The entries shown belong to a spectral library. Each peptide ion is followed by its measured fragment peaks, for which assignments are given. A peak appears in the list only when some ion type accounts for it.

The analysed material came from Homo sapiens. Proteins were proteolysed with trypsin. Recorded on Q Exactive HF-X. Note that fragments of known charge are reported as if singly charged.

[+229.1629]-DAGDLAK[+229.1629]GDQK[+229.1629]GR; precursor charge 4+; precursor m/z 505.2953
	101.071:34 <imm Q>
	112.087:58 <imm R-NH3>
	158.093:41 <y1-NH3>
	175.119:132 <y1>
	230.171:1000 <tag ion>
	345.198:133 <b1>
	416.235:45 <b2>
	473.257:70 <b3>
	588.284:578 <b4>
	699.449:61 <y4-H2O>
	700.431:30 <y4-NH3>
	701.368:75 <b5>
	717.458:401 <y4>
	889.510:38 <y6>
	1229.735:40 <y7-NH3>
	1301.713:337 <b9>
	1430.887:422 <y9>
Confidence: high, 99%

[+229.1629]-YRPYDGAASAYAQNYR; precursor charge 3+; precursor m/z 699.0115
	101.071:89 <imm Q>
	112.087:77 <imm R-NH3>
	136.076:623 <imm Y>
	158.093:108 <y1-NH3>
	175.119:318 <y1>
	200.103:57 <internal-GAA>
	230.171:1000 <tag ion>
	321.157:81 <y2-NH3>
	338.183:65 <y2>
	376.151:84 <internal-PYD>
	435.199:67 <y3-NH3>
	452.226:63 <y3>
	532.309:252 <b2-NH3>
	580.285:83 <y4>
	629.362:57 <b3-NH3>
	651.323:210 <y5>
	814.386:200 <y6>
	885.424:58 <y7>
	907.454:57 <b5-NH3>
	924.479:617 <b5>
	964.475:145 <b6-NH3>
	972.456:188 <y8>
	1024.544:164 <a7>
	1035.514:78 <b7-NH3>
	1043.494:100 <y9>
	1052.539:151 <b7>
	1095.581:123 <a8>
	1123.577:145 <b8>
	1171.553:320 <y11>
	1182.613:123 <a9>
	1192.599:107 <b9-H2O>
	1210.609:315 <b9>
	1253.651:124 <a10>
	1281.647:393 <b10>
	1515.746:92 <b12>
Confidence: high, 99%

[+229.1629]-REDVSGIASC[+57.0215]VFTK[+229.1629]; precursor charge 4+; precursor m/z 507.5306
	102.055:65 <imm E>
	120.081:966 <imm F>
	133.043:379 <imm C(cam)>
	230.171:967 <tag ion>
	376.277:841 <y1>
	477.325:763 <y2>
	493.778:339 <b7^2+>
	606.384:108 <y3-H2O>
	624.394:570 <y3>
	630.342:250 <b3>
	723.461:56 <y4>
	856.438:48 <b6-NH3>
	873.465:1000 <b6>
	958.554:675 <a7>
	986.548:56 <b7>
	1029.593:129 <a8>
	1057.587:779 <b8>
	1116.626:91 <a9>
	1126.608:517 <b9-H2O>
	1144.620:256 <b9>
	1276.656:283 <a10>
	1304.650:69 <b10>
Confidence: high, 99%